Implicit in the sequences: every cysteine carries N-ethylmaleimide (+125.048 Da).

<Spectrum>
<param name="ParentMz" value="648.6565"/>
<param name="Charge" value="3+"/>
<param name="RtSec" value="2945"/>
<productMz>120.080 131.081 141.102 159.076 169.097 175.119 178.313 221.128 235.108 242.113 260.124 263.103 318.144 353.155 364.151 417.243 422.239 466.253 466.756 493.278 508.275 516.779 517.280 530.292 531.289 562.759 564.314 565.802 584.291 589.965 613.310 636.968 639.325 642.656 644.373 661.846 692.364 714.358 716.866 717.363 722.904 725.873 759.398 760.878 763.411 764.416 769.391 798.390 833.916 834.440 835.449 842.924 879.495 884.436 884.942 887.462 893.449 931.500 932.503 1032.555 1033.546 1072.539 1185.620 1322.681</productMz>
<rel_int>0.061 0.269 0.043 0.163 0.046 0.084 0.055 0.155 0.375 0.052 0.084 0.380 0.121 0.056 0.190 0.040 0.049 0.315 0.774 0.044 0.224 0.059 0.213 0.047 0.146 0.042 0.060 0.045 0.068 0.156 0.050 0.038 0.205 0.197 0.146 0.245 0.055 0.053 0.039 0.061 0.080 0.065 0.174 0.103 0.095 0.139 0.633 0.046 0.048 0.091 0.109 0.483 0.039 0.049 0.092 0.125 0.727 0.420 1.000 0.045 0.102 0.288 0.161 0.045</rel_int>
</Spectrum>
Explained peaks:
m/z 175.119: y1 +R
m/z 417.243: y3 +LE
m/z 531.289: y4 +N
m/z 644.373: y5 +L
m/z 759.398: y6 +D
m/z 887.462: y7 +Q
m/z 1072.539: y9 +GQ
m/z 1185.620: y10 +L
m/z 1322.681: y11 +H
m/z 661.846: y11^2
m/z 725.873: y12^2 +Q
m/z 769.391: y13^2 +S
m/z 842.924: y14^2 +F
m/z 893.449: y15^2 +T
m/z 159.076: b2 +SA
m/z 260.124: b3 +T
m/z 716.866: y12-H2O^2
m/z 717.363: y12-NH3^2
m/z 760.878: y13-NH3^2
m/z 833.916: y14-H2O^2
m/z 884.436: y15-H2O^2
m/z 884.942: y15-NH3^2
m/z 242.113: b3-H2O
m/z 131.081: a2
m/z 642.656: parent-H2O^3
m/z 235.108: internal FS
m/z 353.155: internal SQH
m/z 120.080: imm(F)
Interpretation: SATFSQHLGQQDLNLER
How sure: 99%
Formula: C82H130N26O29 | Mass error: -1.0 ppm | Measured neutral mass: 1942.948 Da | Residues the ladder does not order: S1-A2, G9-Q10, L15-E16

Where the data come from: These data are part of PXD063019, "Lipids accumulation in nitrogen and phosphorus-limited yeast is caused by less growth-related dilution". Species in the dataset: Yarrowia lipolytica and Rhodotorula toruloides. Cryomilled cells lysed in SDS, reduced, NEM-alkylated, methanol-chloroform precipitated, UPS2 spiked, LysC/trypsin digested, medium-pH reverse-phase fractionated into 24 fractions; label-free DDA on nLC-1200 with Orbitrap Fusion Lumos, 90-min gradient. Experimental condition: strain: IFO0880; material: cells; method: label-free data-dependent acquisition, Orbitrap Fusion Lumos. The protein sample was treated with trypsin for digestion. Fragmentation was done with HCD.